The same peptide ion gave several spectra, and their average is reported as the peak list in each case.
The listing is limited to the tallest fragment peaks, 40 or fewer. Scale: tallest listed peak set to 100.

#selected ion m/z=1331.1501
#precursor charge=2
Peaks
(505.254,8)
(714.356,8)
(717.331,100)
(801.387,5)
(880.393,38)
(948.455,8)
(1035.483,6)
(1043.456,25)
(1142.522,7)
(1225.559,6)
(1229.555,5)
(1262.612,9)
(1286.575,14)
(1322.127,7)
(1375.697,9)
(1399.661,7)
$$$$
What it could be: {"IVVEGTDSFSNIIGSVYYPDGETAK": "99%"}
Modified residues: none | Formula: C119H181N27O42 | Calculated mass: 2660.2857 Da | Explained intensity: 98%
Matched peaks: y5 = 505.254; b7 = 714.356; y7 = 717.331; b8 = 801.387; y8 = 880.393; b9 = 948.455; b10 = 1035.483; y9 = 1043.456; y10 = 1142.522; y11 = 1229.555; b12 = 1262.612; y12 = 1286.575; parent-H2O++ = 1322.127; b13 = 1375.697; y13 = 1399.661

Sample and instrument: Source species: Zea mays. Fragmentation: CID.